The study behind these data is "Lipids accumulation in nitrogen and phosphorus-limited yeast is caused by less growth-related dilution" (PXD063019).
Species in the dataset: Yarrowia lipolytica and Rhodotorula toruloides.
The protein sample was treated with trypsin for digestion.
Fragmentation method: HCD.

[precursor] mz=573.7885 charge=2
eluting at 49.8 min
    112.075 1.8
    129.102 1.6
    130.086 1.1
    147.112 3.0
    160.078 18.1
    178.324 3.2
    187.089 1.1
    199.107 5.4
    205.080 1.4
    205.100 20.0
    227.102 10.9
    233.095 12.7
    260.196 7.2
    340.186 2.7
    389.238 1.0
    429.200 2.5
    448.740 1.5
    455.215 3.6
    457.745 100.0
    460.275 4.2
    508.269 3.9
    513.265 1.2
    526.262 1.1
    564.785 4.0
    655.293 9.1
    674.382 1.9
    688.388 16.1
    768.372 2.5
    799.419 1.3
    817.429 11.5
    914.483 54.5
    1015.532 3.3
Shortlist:
- MTPELDAEIK: 0.99
PTMs: none; Chemical formula: C49H83N11O18S; Theoretical neutral mass: 1145.5638 Da; Precursor error: -1.2 ppm; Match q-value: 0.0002; Neutral mass: 1145.562 Da; Residues whose order the peaks leave open: L5-D6
Ions assigned: y1-H2O = 129.102; y1-NH3 = 130.086; y1 = 147.112; internal-TP = 199.107; a2 = 205.100; internal-PE = 227.102; b2 = 233.095; y2 = 260.196; internal-PEL = 340.186; y3 = 389.238; internal-ELDA = 429.200; y8-H2O(2+) = 448.740; internal-PELD = 455.215; y8(2+) = 457.745; y4 = 460.275; y9(2+) = 508.269; p-H2O(2+) = 564.785; internal-PELDAE = 655.293; y6 = 688.388; y7-H2O = 799.419; y7 = 817.429; y8 = 914.483; y9 = 1015.532